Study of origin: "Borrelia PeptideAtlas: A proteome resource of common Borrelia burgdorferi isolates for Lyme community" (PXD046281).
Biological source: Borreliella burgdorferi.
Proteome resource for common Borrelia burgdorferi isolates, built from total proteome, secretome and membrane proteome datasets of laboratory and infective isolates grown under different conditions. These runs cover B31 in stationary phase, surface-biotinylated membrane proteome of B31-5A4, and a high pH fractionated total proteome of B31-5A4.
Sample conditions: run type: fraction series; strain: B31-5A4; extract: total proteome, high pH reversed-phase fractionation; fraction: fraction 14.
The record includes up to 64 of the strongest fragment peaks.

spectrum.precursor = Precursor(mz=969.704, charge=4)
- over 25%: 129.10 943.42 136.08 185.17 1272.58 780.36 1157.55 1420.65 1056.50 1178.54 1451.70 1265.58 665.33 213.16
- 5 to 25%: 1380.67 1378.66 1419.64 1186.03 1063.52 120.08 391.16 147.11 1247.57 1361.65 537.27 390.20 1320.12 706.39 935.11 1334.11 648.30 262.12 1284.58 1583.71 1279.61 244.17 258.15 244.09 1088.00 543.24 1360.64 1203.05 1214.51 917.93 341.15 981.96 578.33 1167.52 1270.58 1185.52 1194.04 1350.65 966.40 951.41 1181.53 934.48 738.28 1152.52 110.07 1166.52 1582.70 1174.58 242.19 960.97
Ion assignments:
- 147.11: y1 +K
- 390.20: y3 +NE
- 537.27: y4 +F
- 665.33: y5 +Q
- 780.36: y6 +N[Deamidated]
- 943.42: y7 +Y
- 1056.50: y8 +I
- 1157.55: y9 +T
- 1272.58: y10 +D
- 1419.64: y11 +F
- 1582.70: y12 +Y
- 1185.52: y20++
- 213.16: b2 +VL
- 578.33: b5 +LDH
- 706.39: b6 +Q
- 934.48: b8 +NN
- 1063.52: b9 +E
- 1178.54: b10 +N[Deamidated]
- 1265.58: b11 +S
- 1378.66: b12 +I
- 129.10: y1-H2O
- 258.15: y2-H2O
- 648.30: y5-NH3
- 1247.57: b11-H2O
- 1360.64: b12-H2O
- 1361.65: b12-NH3
- 185.17: a2
- 1350.65: a12
- 242.19: int IK
- 244.09: int NE
- 262.12: int FN
- 391.16: int N[Deamidated]QF
- 543.24: int PDDSK
- 110.07: imm H
- 120.08: imm F
- 136.08: imm Y
- 1186.03: y20++ iso1
- 1420.65: y11 iso1
- 1583.71: y12 iso1
Putative peptide: VLLDHQNNEN[Deamidated]SIKPDDSKSGTYFDTIYN[Deamidated]QFNEK
Confidence: 95%
Modified residues: deamidation on N10 and deamidation on N28
Elemental formula: C169H251N43O62
Calculated monoisotopic mass: 3874.7810 Da
Share of listed intensity explained: 76%
Bond coverage: 20 of 32
Neutral mass: 3874.787 Da